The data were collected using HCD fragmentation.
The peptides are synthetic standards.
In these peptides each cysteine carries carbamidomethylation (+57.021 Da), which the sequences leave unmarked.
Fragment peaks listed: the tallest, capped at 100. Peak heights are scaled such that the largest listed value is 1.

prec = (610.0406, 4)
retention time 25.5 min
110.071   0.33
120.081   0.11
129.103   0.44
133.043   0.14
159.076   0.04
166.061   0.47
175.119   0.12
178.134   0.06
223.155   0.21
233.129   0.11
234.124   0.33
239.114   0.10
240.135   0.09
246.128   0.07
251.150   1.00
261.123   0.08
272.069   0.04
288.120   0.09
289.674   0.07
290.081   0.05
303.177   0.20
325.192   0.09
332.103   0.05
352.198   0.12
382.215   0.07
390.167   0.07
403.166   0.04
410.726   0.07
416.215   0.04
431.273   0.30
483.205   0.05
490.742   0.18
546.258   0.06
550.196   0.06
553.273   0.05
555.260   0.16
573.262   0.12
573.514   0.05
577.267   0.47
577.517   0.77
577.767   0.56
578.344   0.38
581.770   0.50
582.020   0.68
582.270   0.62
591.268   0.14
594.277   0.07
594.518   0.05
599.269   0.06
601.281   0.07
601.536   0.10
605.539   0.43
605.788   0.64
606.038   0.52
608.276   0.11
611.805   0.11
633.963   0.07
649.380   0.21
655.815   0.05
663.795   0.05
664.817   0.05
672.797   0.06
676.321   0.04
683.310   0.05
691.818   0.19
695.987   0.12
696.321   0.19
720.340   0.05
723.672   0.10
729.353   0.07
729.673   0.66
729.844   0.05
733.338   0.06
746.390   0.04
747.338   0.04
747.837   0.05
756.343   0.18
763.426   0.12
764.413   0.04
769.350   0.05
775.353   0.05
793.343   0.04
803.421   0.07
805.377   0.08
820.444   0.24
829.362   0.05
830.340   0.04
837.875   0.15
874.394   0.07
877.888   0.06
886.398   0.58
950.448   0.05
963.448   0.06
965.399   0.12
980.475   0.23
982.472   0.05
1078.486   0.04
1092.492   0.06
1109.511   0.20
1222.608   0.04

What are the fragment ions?
  175.12 y1
  303.18 y2
  431.27 y3
  578.34 y4
  289.67 y4++
  649.38 y5
  325.19 y5++
  763.43 y6
  820.44 y7
  410.73 y7++
  980.48 y8
  490.74 y8++
  1109.51 y9
  555.26 y9++
  1222.61 y10
  611.81 y10++
  691.82 y11++
  756.34 y12++
  886.40 y14++
  591.27 y14+++
  950.45 y15++
  633.96 y15+++
  695.99 y17+++
  729.67 y18+++
  775.35 y19+++
  581.77 y19++++
  251.15 b2
  352.20 b3
  382.22 b7++
  608.28 b10++
  664.82 b11++
  837.88 b14++
  803.42 y7-NH3
  963.45 y8-NH3
  1092.49 y9-NH3
  546.26 y9-H2O++
  683.31 y11-NH3++
  747.34 y12-H2O++
  747.84 y12-NH3++
  877.89 y14-NH3++
  746.39 b7-NH3
  599.27 b10-H2O++
  655.82 b11-H2O++
  720.34 b12-H2O++
  829.36 b14-NH3++
  223.16 a2
  605.54 precursor-H2O++++
  605.79 precursor-NH3++++
  159.08 int(TG)
  233.13 int(PY-CO)
  239.11 int(HT)
  261.12 int(PY)
  272.07 int(EC-H2O)
  288.12 int(TGE)
  290.08 int(EC)
  332.10 int(CGN)
  390.17 int(PYE)
  403.17 int(ECI)
  416.22 int(TGEK)
  550.20 int(PYEC)
  110.07 immonium H
  120.08 immonium F
  133.04 immonium C(cam)
  582.02 y19++++ isotope
  582.27 y19++++ 2nd isotope
  606.04 precursor-NH3++++ isotope
  696.32 y17+++ isotope

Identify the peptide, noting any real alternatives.
IHTGEKPYECIECGNAFKQR
Reliability: 0.99